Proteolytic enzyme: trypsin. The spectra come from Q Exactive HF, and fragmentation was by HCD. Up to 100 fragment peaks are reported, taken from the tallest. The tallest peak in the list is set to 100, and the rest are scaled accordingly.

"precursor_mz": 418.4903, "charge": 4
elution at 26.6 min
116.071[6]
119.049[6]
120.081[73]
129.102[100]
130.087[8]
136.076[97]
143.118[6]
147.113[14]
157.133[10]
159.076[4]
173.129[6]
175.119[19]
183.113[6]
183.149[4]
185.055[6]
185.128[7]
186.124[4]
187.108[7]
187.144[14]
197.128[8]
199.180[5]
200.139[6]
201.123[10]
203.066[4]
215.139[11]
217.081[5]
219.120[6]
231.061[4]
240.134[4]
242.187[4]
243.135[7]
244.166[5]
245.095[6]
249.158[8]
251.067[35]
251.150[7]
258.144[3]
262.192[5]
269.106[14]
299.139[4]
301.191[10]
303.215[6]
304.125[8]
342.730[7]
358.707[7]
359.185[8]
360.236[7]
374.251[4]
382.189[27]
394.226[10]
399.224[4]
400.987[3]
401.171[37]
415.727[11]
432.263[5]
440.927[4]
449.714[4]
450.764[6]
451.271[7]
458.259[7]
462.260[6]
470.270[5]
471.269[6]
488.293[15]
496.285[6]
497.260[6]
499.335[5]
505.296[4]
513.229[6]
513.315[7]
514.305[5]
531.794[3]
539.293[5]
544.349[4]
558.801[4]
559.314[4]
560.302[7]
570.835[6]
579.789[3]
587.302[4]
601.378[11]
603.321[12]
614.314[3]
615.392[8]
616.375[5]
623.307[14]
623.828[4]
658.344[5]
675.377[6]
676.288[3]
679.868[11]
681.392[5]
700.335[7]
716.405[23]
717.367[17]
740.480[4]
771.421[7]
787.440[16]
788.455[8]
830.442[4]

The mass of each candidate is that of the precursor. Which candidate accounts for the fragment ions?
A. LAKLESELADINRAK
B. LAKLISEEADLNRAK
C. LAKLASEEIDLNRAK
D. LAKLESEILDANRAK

A fits best. Number of matched b and y ions: 15 for A, 12 for B, 10 for C and 11 for D.

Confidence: secure, 99%
Annotation: 129.10: y(1)-H2O, 130.09: y(1)-NH3, 147.11: y(1), 157.13: a(2), 185.13: b(2), 200.14: y(2)-H2O, 201.12: y(2)-NH3, 301.19: y(5)²⁺, 358.71: y(6)²⁺, 374.25: y(3), 394.23: y(7)²⁺, 450.76: y(8)²⁺, 471.27: y(4)-NH3, 488.29: y(4), 496.29: y(13)³⁺, 558.80: y(10)²⁺, 601.38: y(5), 614.31: y(11)-H2O²⁺, 679.87: y(12)²⁺, 716.41: y(6), 771.42: b(7), 787.44: y(7)